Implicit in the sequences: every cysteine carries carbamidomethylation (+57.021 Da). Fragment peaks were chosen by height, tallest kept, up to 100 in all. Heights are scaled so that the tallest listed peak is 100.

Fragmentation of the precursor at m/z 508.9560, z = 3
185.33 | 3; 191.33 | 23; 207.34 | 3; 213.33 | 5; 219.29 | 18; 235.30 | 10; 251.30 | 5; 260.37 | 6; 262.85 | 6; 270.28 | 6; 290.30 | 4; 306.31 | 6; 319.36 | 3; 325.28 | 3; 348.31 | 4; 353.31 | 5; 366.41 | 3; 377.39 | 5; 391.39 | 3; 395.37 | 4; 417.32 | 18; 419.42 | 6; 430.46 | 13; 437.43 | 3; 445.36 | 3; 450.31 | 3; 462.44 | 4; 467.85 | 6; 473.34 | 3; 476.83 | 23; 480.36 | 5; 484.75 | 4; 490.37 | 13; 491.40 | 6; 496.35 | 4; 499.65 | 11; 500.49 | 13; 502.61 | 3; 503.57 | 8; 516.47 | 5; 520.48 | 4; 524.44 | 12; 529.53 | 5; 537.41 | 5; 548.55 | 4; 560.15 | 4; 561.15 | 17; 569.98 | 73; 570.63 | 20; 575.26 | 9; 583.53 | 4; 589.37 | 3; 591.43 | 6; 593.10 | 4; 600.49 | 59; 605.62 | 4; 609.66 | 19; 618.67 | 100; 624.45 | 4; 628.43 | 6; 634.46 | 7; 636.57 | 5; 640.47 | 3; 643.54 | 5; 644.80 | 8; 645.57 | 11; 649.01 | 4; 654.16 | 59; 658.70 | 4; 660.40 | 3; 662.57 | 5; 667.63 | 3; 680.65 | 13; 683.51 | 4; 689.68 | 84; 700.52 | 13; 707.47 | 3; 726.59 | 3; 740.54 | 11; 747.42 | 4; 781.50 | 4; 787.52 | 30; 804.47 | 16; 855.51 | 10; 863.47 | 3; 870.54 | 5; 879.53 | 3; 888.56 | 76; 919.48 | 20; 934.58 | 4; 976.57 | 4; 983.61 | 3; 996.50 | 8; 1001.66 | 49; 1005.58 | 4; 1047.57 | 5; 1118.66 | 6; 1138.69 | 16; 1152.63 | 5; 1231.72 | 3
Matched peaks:
618.67 y12++
689.68 y14++
888.56 y9+
569.98 y11++
654.16 y13++
1001.66 y10+
787.52 y8+
609.66 y12-H2O++
219.29 b2+
1138.69 y11+
700.52 y7+
680.65 y14-H2O++
430.46 y4+
524.44 b5+
996.50 b10+
260.37 y2+
1152.63 b12+
529.53 y5+
643.54 y6+
290.30 b3+
Assignment: FAAPHLTSGNVGLLK
Chance of being right: 0.99
Mods: none
Formula: C70H113N19O19
Order not fixed by the main ion series: L14-K15

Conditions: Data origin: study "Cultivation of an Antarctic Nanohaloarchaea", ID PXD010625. Recorded for this sample: run type: fraction series; organism: Candidatus Nanohaloarchaeum antarcticus with Halorubrum lacusprofundi (enrichment co-culture); material: cells (whole cell protein extract); extract: SDS-PAGE gel slice, in-gel trypsin digest; fraction: gel slice 52-95 kDa. Peptides were produced with trypsin as the protease. The experiment used Orbitrap Fusion Lumos as its mass spectrometer. Fragments were measured at unit resolution, so match them within 0.5 m/z.